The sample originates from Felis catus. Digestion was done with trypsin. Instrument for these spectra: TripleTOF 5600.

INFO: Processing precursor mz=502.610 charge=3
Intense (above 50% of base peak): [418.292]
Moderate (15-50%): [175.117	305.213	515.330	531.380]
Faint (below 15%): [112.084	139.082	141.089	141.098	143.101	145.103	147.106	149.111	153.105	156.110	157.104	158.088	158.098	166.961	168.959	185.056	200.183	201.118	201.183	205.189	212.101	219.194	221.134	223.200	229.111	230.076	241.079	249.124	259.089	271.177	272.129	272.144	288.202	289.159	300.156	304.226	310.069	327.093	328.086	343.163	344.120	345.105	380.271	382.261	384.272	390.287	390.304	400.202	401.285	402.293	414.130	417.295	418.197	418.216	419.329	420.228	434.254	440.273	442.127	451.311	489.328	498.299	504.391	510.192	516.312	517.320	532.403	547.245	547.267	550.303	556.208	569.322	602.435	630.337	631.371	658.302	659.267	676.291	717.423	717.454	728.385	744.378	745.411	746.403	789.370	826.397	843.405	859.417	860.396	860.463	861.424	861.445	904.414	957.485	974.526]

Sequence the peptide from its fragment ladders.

Since the precursor at m/z 502.610 has charge 3+, its neutral mass is 1504.808 Da.

y series, reading in from the C-terminus, initial value water plus a proton (19.018):
y1 175.117: +156.099 = R
y2 289.159: +114.042 = N
y3 418.197: +129.038 = E
y4 547.245: +129.048 = E
y5 676.291: +129.046 = E
y6 789.370: +113.079 = L/I
y7 904.414: +115.044 = D
From: last y ion; to: whole peptide (MH+); difference: 601.40 = an open gap

b series, N-terminal residue first, counted from a proton (1.007):
b1 418.292: +417.285 = L/I with the terminal +304.21
b2 531.380: +113.088 = L/I
b? 717.454: +186.074 = a gap that may be W, or A + D, or E + G (this step gives no order)

Between the cleavages of b 531.380 and y 904.414, by the precursor mass: 71.03 = A

Matched to [iTRAQ8plex]-ILADLEEENR, 1504.804 Da calc. The masses do not tell L from I, so that choice is not read from the ladders.

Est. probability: 99%
Fragment annotation:
ion	m/z
y1	175.117
y2	289.159
y3	418.197
y4	547.245
y5	676.291
y6	789.370
y7	904.414
b1	418.292
b2	531.380
b4	717.454
y3-H2O	400.202
y5-NH3	659.267
a1	390.304
internal-LAD	300.156
intact tag	305.213